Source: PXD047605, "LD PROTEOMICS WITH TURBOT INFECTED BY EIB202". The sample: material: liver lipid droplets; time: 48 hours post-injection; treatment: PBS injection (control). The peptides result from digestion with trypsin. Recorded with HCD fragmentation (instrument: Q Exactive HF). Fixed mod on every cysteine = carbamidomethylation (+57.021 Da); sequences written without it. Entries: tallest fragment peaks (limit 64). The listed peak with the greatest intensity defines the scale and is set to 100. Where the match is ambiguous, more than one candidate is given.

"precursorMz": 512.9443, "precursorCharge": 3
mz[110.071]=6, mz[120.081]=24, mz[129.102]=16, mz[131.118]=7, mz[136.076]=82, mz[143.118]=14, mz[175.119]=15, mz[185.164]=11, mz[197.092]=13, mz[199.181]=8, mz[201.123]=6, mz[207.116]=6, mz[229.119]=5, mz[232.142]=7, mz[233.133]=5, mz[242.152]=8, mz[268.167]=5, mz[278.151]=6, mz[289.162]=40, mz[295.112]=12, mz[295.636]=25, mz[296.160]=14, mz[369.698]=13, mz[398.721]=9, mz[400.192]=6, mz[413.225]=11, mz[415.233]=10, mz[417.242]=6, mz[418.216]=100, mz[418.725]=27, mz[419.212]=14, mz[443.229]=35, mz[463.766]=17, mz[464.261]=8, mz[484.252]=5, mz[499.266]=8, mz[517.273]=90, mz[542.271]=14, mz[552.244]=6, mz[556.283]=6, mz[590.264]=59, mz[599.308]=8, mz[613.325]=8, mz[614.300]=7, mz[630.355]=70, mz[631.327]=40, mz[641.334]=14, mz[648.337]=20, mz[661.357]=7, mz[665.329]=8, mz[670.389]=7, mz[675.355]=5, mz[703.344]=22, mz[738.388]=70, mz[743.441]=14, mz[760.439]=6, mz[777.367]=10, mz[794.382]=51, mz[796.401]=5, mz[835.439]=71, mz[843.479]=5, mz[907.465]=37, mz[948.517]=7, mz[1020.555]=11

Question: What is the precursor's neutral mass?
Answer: Neutral mass: 1535.811 Da; formula: (m/z − 1.00728) × 3.

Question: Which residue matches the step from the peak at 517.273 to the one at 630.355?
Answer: Difference 113.082, in line with leucine or isoleucine (L/I) (residue mass 113.084).

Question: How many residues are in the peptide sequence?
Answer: The peptide has 14 residues.

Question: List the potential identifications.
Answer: KNPSGFYLLVEGGR (99%)

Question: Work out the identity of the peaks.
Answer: y1+ at 175.12 | y2+ at 232.14 | y3+ at 289.16 | y5+ at 517.27 | y6+ at 630.36 | y7+ at 743.44 | y11++ at 599.31 | b5+ at 484.25 | b6+ at 631.33 | b7+ at 794.38 | b8+ at 907.47 | b9+ at 1020.56 | y4-H2O+ at 400.19 | y5-H2O+ at 499.27 | y6-NH3+ at 613.33 | b6-NH3+ at 614.30 | b7-NH3+ at 777.37 | int. VE-CO at 201.12 | int. VE at 229.12 | int. PSGFY at 552.24 | int. PSGFYL at 665.33 | Imm-F at 120.08 | Imm-Y at 136.08